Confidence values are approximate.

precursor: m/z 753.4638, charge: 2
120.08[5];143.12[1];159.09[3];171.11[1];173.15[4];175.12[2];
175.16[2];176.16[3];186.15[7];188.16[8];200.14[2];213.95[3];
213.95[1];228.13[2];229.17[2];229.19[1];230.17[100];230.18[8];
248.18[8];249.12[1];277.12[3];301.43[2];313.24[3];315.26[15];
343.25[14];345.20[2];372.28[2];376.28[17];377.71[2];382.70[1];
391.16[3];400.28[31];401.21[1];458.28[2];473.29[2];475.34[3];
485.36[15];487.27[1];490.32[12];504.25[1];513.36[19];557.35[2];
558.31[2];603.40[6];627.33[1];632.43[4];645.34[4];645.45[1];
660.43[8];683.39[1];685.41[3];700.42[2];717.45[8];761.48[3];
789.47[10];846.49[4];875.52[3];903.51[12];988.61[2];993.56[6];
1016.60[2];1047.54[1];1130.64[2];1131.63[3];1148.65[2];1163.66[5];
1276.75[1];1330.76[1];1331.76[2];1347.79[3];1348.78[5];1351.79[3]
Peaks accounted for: y1 +K[TMT6plex] = 376.28; y2 +N = 490.32; y3 +L = 603.40; y4 +N = 717.45; y5 +E = 846.49; y6 +F = 993.56; y8 +GI = 1163.66; b1 +[TMT6plex]-L = 343.25; b2 +G = 400.28; b3 +I = 513.36; b4 +F = 660.43; b5 +E = 789.47; b6 +N = 903.51; b7 +L = 1016.60; b8 +N = 1130.64; y2-NH3 = 473.29; y4-NH3 = 700.42; a1 = 315.26; a2 = 372.28; a3 = 485.36; a4 = 632.43; a5 = 761.48; a6 = 875.52; a7 = 988.61; internal-GI-CO = 143.12; internal-GI = 171.11; internal-NL-CO = 200.14; internal-NL = 228.13; internal-FE-CO = 249.12; internal-FE = 277.12; internal-FEN = 391.16; internal-IFEN = 504.25; immonium F = 120.08; tag ion = 230.17
ID: [TMT6plex]-LGIFENLNK[TMT6plex] [90%]
Mods: a TMT 6/10/11-plex tag on the N-terminus and a TMT 6/10/11-plex tag on K9
Chemical formula: C64[13C]8H118N14[15N]2O18
Calculated monoisotopic mass: 1504.9019 Da
Precursor mass error: +7.4 ppm
Organism: Mus musculus
Precursor neutral mass: 1504.913 Da
Order not shown by the fragments: none

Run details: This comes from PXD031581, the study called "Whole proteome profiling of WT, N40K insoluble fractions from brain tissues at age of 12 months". Taxonomy: Mus musculus. The peptides result from digestion with trypsin. Setup: Q Exactive HF, HCD.